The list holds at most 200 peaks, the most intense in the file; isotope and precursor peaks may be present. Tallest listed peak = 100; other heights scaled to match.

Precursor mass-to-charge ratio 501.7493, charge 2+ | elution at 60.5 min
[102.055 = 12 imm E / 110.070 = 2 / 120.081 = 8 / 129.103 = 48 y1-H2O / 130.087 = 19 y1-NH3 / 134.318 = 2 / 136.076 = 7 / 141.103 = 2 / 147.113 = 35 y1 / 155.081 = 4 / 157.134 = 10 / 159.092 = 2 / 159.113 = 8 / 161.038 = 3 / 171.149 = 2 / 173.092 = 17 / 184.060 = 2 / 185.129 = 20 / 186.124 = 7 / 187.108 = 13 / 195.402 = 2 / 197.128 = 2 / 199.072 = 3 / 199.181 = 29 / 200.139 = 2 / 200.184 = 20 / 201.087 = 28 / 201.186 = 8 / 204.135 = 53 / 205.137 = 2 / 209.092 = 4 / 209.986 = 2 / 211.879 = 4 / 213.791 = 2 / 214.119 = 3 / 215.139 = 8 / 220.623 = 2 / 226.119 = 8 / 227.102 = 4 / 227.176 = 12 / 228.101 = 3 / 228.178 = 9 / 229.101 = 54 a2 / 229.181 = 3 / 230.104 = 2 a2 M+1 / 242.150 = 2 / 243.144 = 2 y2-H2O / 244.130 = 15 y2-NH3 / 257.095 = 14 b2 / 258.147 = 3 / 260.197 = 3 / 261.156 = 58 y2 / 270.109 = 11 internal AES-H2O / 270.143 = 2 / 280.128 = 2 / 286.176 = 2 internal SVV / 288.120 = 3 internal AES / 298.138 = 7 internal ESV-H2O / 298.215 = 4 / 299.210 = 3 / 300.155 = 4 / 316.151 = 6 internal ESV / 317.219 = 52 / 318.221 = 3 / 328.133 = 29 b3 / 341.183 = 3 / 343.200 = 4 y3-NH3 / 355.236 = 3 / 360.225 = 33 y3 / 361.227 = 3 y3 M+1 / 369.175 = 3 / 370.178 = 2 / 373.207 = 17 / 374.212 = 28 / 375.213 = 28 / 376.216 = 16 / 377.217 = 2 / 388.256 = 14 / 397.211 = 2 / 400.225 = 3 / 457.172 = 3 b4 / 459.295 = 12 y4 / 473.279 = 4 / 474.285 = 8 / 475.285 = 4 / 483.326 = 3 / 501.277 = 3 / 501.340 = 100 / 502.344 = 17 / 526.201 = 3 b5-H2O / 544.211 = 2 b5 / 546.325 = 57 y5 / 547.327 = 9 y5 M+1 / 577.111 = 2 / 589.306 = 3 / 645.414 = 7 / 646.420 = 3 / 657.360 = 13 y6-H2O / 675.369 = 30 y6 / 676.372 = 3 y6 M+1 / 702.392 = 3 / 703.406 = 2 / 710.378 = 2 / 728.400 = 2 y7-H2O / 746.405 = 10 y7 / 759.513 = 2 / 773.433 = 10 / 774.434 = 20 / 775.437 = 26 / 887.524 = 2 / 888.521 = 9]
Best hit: C[Pyro-carbamidomethyl]LAESVVNK
Estimated confidence: leaning

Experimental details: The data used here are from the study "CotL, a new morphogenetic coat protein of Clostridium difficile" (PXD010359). The specimen is from Clostridioides difficile 630. Conditions of this sample: strain: 630; material: spores; extract: total spore proteins, urea 8 M. The digestion used trypsin. Instrument = Q Exactive HF; fragmentation = HCD.